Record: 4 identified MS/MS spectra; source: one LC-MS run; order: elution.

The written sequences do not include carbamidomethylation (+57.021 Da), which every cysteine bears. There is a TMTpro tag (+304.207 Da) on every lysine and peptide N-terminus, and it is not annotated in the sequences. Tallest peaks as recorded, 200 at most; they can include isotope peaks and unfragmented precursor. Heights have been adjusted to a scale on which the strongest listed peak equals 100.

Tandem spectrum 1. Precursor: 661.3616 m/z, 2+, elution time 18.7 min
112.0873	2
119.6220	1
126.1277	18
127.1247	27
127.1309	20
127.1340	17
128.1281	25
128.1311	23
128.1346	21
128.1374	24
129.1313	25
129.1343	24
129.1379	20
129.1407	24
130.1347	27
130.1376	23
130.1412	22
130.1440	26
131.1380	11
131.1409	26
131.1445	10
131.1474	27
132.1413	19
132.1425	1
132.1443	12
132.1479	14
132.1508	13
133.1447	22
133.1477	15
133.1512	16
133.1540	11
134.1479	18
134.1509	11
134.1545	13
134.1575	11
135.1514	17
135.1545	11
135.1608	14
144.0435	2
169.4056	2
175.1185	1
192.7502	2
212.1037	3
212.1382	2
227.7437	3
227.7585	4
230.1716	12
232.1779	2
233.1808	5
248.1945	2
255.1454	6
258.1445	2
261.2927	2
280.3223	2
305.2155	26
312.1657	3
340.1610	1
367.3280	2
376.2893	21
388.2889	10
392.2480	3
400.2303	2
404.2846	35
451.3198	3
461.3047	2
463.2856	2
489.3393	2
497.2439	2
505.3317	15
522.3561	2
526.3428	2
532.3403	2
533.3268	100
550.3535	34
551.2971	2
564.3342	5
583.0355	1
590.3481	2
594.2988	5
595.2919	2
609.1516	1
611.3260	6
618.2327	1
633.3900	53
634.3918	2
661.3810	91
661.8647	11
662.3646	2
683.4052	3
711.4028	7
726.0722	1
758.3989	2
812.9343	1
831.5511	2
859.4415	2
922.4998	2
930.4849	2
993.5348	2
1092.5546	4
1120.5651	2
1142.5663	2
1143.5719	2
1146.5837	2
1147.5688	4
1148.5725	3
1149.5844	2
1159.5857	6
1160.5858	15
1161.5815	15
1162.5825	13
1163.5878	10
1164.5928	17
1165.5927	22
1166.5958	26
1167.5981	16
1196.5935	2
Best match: SATFPNAGPR
Est. probability: 90%
Runners-up: n/a
Species: Homo sapiens
Identified fragments:
130.1347	reporter
127.1247	reporter
131.1474	reporter
305.2155	tag ion
130.1440	reporter
131.1409	reporter
128.1281	reporter
129.1313	reporter
128.1374	reporter
129.1343	reporter
129.1407	reporter
130.1376	reporter
128.1311	reporter
130.1412	reporter
133.1447	reporter
128.1346	reporter
129.1379	reporter
127.1309	reporter
132.1413	reporter
134.1479	reporter
126.1277	reporter
127.1340	reporter
135.1514	reporter
133.1512	reporter
133.1477	reporter
132.1479	reporter
135.1608	reporter
132.1508	reporter
134.1545	reporter
132.1443	reporter
131.1380	reporter
134.1575	reporter
134.1509	reporter
133.1540	reporter
135.1545	reporter
131.1445	reporter
711.4028	b4
611.3260	y6
255.1454	y2-NH3
564.3342	b3
594.2988	y6-NH3
312.1657	y3-NH3
392.2480	b1
683.4052	a4
758.3989	y7
859.4415	y8
463.2856	b2
930.4849	y9
400.2303	y4
497.2439	y5-NH3
112.0873	imm. R-NH3
993.5348	b7
922.4998	b6
175.1185	y1
132.1425	reporter

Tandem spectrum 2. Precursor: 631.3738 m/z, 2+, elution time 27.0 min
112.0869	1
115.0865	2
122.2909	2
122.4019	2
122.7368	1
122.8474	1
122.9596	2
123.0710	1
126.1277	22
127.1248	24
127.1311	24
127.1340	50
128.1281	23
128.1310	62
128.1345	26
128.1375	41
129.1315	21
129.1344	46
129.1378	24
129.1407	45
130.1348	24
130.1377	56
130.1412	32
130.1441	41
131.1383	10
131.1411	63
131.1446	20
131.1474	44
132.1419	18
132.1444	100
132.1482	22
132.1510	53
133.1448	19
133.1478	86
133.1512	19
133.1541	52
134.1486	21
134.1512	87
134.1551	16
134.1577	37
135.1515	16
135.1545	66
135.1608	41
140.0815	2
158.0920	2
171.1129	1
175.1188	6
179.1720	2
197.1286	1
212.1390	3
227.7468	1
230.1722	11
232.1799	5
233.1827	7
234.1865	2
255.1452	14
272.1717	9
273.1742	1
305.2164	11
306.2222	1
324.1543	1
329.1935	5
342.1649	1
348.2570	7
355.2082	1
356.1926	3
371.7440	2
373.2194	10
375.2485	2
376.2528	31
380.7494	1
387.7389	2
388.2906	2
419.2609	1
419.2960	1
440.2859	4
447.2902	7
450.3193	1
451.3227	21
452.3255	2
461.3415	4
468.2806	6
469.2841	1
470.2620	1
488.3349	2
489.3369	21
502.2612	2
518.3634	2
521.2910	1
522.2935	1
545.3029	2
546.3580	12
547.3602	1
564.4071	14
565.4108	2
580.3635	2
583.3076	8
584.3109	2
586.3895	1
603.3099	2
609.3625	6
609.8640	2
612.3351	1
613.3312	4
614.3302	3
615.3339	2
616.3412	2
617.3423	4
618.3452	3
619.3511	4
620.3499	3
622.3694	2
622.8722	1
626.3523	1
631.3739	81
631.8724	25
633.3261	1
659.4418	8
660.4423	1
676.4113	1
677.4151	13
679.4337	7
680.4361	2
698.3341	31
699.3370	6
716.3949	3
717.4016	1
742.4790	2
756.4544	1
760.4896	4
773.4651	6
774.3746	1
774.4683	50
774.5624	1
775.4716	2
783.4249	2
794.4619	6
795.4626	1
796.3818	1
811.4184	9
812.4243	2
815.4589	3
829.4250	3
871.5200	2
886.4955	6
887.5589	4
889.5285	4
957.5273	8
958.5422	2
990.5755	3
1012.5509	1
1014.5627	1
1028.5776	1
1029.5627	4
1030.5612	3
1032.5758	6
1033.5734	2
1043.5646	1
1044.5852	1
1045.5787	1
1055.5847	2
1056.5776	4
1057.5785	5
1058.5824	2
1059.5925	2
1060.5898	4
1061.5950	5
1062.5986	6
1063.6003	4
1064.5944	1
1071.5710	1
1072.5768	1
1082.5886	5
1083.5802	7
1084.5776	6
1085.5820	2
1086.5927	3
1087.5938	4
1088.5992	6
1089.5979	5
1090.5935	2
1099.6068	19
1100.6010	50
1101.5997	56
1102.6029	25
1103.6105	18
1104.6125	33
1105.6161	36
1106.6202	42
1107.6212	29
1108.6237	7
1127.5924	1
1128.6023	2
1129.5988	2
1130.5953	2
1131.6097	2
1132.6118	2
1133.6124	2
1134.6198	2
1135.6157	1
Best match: AAVLTETPR
Est. probability: 99%
Runners-up: n/a
Species: Homo sapiens
Identified fragments:
132.1444	reporter
134.1512	reporter
133.1478	reporter
631.3739	p++
135.1545	reporter
131.1411	reporter
128.1310	reporter
130.1377	reporter
132.1510	reporter
133.1541	reporter
127.1340	reporter
129.1344	reporter
129.1407	reporter
131.1474	reporter
130.1441	reporter
135.1608	reporter
128.1375	reporter
134.1577	reporter
130.1412	reporter
376.2528	b1
128.1345	reporter
631.8724	p++ isotope
129.1378	reporter
127.1311	reporter
130.1348	reporter
127.1248	reporter
128.1281	reporter
132.1482	reporter
126.1277	reporter
129.1315	reporter
134.1486	reporter
131.1446	reporter
133.1512	reporter
133.1448	reporter
132.1419	reporter
135.1515	reporter
134.1551	reporter
255.1452	y2-NH3
546.3580	b3
305.2164	tag ion
131.1383	reporter
373.2194	y3
272.1717	y2
659.4418	b4
447.2902	b2
348.2570	a1
175.1188	y1
886.4955	y8
889.5285	b6
760.4896	b5
716.3949	y6
815.4589	y7
990.5755	b7
356.1926	y3-NH3
158.0920	y1-NH3
871.5200	b6-H2O
742.4790	b5-H2O
603.3099	y5
622.3694	p-H2O++
502.2612	y4
518.3634	a3
660.4423	b4 isotope
547.3602	b3 isotope
622.8722	p-H2O++ isotope
306.2222	tag ion isotope
273.1742	y2 isotope
355.2082	y3-H2O
717.4016	y6 isotope
419.2960	a2
112.0869	imm. R-NH3

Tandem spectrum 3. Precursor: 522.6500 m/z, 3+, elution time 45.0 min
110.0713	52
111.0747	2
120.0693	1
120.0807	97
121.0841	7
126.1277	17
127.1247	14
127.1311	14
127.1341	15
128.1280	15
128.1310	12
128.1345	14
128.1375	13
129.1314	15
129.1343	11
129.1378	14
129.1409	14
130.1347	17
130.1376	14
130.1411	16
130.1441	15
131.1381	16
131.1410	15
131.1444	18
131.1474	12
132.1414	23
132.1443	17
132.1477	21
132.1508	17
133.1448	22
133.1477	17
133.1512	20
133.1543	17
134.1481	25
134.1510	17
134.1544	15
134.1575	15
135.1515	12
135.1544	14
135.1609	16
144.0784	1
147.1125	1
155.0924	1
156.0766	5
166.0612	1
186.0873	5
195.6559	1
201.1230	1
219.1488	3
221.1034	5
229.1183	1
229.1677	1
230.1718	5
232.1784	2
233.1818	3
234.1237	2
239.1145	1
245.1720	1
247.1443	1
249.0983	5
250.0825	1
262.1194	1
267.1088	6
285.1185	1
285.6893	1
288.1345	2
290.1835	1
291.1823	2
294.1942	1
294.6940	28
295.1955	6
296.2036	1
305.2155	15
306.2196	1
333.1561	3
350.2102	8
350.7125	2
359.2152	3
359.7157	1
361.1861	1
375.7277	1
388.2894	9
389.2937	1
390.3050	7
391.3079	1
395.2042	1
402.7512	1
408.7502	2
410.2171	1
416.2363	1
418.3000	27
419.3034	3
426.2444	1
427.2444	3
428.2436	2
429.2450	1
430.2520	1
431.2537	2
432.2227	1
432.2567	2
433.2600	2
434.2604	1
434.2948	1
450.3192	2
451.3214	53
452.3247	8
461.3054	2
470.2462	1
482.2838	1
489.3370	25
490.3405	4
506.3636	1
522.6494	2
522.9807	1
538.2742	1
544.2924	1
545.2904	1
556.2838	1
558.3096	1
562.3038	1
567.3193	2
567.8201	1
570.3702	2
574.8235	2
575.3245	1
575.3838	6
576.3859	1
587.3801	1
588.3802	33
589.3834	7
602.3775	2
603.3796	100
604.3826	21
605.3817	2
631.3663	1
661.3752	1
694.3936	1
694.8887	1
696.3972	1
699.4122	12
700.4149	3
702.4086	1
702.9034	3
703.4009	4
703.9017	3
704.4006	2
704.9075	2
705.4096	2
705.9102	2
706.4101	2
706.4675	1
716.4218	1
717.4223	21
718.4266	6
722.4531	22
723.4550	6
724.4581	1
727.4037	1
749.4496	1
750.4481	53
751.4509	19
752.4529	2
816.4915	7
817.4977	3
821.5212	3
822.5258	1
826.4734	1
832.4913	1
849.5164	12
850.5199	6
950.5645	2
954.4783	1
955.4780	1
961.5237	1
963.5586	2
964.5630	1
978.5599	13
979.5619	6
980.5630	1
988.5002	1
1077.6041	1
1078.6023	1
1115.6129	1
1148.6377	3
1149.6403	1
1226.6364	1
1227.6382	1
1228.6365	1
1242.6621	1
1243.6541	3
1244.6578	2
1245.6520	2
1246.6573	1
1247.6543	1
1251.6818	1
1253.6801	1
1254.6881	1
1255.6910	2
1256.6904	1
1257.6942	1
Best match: IANFVEHK
Est. probability: 99%
Runners-up: n/a
Species: Homo sapiens
Identified fragments:
603.3796	b3
120.0807	imm. F
750.4481	b4
451.3214	y1
110.0713	imm. H
588.3802	y2
294.6940	y2++
418.3000	b1
134.1481	reporter
489.3370	b2
132.1414	reporter
133.1448	reporter
722.4531	a4
604.3826	b3 isotope
132.1477	reporter
717.4223	y3
133.1512	reporter
751.4509	b4 isotope
131.1444	reporter
133.1543	reporter
126.1277	reporter
132.1443	reporter
133.1477	reporter
134.1510	reporter
130.1347	reporter
132.1508	reporter
131.1381	reporter
135.1609	reporter
130.1411	reporter
134.1544	reporter
130.1441	reporter
128.1280	reporter
134.1575	reporter
305.2155	tag ion
131.1410	reporter
127.1341	reporter
129.1314	reporter
127.1247	reporter
128.1345	reporter
135.1544	reporter
127.1311	reporter
129.1409	reporter
130.1376	reporter
129.1378	reporter
128.1375	reporter
978.5599	b6
131.1474	reporter
699.4122	y3-H2O
135.1515	reporter
849.5164	b5
128.1310	reporter
129.1343	reporter
350.2102	y3-H2O++
452.3247	y1 isotope
390.3050	a1
589.3834	y2 isotope
121.0841	imm. F isotope
816.4915	y4
575.3838	a3
718.4266	y3 isotope
295.1955	y2++ isotope
267.1088	EH internal
723.4550	a4 isotope
850.5199	b5 isotope
979.5619	b6 isotope
249.0983	EH-H2O internal
186.0873	AN internal
490.3405	b2 isotope
419.3034	b1 isotope
359.2152	y3++
700.4149	y3-H2O isotope
821.5212	a5
333.1561	ANF internal
817.4977	y4 isotope
219.1488	FV-CO internal
1148.6377	y7
522.6494	p+++
111.0747	imm. H isotope
950.5645	a6
752.4529	b4 2nd isotope
234.1237	NF-CO internal
570.3702	y2-H2O
605.3817	b3 2nd isotope
963.5586	y5
350.7125	y3-H2O++ isotope
408.7502	y4++
574.8235	y7++
980.5630	b6 2nd isotope
576.3859	a3 isotope
1149.6403	y7 isotope
1077.6041	y6
239.1145	EH-CO internal
262.1194	NF internal
306.2196	tag ion isotope
522.9807	p+++ isotope
482.2838	y5++
822.5258	a5 isotope
832.4913	b5-NH3
391.3079	a1 isotope
964.5630	y5 isotope
201.1230	VE-CO internal
575.3245	y7++ isotope
1078.6023	y6 isotope
359.7157	y3++ isotope
432.2227	ANFV internal
247.1443	FV internal
724.4581	a4 2nd isotope
229.1183	VE internal
434.2948	y1-NH3
361.1861	NFV internal
1115.6129	b7
558.3096	b7++

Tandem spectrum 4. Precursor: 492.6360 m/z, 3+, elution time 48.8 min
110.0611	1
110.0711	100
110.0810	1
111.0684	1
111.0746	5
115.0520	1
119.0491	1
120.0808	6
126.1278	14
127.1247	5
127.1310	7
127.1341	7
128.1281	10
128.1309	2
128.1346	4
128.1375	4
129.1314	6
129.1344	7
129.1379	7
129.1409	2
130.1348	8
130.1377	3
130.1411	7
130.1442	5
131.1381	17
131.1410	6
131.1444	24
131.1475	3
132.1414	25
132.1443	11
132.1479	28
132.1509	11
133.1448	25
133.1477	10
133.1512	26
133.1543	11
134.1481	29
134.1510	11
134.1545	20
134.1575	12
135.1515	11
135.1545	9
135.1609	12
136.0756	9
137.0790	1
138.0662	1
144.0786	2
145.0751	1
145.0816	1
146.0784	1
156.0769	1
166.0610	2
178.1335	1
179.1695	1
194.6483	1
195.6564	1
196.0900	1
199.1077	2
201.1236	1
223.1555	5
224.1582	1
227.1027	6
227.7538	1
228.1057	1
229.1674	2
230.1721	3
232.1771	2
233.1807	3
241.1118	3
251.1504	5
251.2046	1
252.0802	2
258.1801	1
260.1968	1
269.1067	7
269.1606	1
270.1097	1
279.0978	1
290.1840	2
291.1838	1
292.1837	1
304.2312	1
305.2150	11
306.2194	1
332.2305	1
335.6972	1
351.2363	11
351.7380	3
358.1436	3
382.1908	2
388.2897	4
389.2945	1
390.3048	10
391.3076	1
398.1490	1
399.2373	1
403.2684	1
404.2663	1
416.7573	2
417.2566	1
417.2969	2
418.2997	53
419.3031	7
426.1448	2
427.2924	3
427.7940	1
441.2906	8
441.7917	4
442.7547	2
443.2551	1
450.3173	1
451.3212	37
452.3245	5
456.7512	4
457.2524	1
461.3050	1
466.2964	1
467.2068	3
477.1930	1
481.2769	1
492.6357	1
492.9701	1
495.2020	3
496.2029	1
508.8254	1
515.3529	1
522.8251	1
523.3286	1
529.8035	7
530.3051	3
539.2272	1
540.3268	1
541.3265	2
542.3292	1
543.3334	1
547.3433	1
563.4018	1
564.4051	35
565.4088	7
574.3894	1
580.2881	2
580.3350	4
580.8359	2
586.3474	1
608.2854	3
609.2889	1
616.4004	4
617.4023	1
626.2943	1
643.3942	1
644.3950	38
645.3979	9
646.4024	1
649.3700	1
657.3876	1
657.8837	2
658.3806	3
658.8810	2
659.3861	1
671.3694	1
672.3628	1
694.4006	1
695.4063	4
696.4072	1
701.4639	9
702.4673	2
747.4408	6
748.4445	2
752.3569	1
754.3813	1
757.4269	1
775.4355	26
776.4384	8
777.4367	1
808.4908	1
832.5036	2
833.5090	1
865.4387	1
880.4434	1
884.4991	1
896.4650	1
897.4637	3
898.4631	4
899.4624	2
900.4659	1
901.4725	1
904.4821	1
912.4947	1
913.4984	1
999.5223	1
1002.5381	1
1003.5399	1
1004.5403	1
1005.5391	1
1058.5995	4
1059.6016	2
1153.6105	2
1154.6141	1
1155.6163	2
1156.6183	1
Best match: IPEMHLK
Est. probability: 99%
Runners-up: n/a
Species: Homo sapiens
Identified fragments:
110.0711	imm. H
418.2997	b1
644.3950	b3
451.3212	y1
564.4051	y2
134.1481	reporter
132.1479	reporter
775.4355	b4
133.1512	reporter
132.1414	reporter
133.1448	reporter
131.1444	reporter
134.1545	reporter
131.1381	reporter
126.1278	reporter
135.1609	reporter
134.1575	reporter
135.1515	reporter
132.1443	reporter
351.2363	y3++
305.2150	tag ion
132.1509	reporter
133.1543	reporter
134.1510	reporter
133.1477	reporter
390.3048	a1
128.1281	reporter
135.1545	reporter
701.4639	y3
645.3979	b3 isotope
776.4384	b4 isotope
130.1348	reporter
127.1310	reporter
129.1379	reporter
419.3031	b1 isotope
127.1341	reporter
529.8035	y6++
565.4088	y2 isotope
129.1344	reporter
130.1411	reporter
269.1067	MH internal
747.4408	a4
129.1314	reporter
227.1027	PE internal
131.1410	reporter
130.1442	reporter
452.3245	y1 isotope
223.1555	HL-CO internal
127.1247	reporter
251.1504	HL internal
111.0746	imm. H isotope
1058.5995	y6
128.1375	reporter
616.4004	a3
128.1346	reporter
456.7512	b5++
131.1475	reporter
495.2020	PEMH internal
130.1377	reporter
608.2854	PEMHL internal
530.3051	y6++ isotope
358.1436	PEM internal
241.1118	MH-CO internal
351.7380	y3++ isotope
416.7573	y4++
128.1309	reporter
1059.6016	y6 isotope
702.4673	y3 isotope
832.5036	y4
129.1409	reporter
199.1077	PE-CO internal
748.4445	a4 isotope
382.1908	MHL internal
457.2524	b5++ isotope
617.4023	a3 isotope
912.4947	b5
391.3076	a1 isotope
492.9701	p+++ isotope
777.4367	b4 2nd isotope
492.6357	p+++
306.2194	tag ion isotope
515.3529	b2
496.2029	PEMH internal isotope
609.2889	PEMHL internal isotope
270.1097	MH internal isotope
646.4024	b3 2nd isotope
481.2769	y5++
417.2566	y4++ isotope
884.4991	a5
833.5090	y4 isotope
398.1490	EMH internal
913.4984	b5 isotope
228.1057	PE internal isotope
757.4269	b4-H2O
224.1582	HL-CO internal isotope

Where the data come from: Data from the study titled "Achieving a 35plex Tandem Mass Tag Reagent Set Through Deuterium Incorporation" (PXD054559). The sample comes from Homo sapiens. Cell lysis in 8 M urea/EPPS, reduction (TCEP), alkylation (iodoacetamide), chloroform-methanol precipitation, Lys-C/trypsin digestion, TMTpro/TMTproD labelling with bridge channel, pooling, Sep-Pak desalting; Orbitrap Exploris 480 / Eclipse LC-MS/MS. Recorded for this sample: material: cells. Digestion of the proteins employed trypsin. Precursors were fragmented using HCD.